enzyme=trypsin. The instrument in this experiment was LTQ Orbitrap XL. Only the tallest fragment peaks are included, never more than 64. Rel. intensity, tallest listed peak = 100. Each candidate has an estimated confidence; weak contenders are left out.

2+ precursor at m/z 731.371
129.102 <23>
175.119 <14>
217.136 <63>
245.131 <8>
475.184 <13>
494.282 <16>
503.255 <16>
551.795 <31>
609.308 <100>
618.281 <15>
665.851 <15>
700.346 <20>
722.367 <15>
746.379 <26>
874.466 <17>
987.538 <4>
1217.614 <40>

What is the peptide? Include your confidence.
MIN[+0.9840]DIKKDAQER [99%]

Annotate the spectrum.
175.119 y1+
217.136 a2+
245.131 b2+
475.184 b4+
494.282 y8++
503.255 y4+
551.795 y9++
609.308 y10++
618.281 y5+
665.851 y11++
722.367 precursor-H2O++
746.379 y6+
874.466 y7+
1217.614 y10+

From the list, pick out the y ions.
y1, y4, y5, y6, y7, y8, y9, y10 and y11.

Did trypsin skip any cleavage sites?
2, located after K6 and K7.

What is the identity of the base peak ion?
m/z 609.308 = y10++; the last 10 residues (NDIKKDAQER), charge 2+.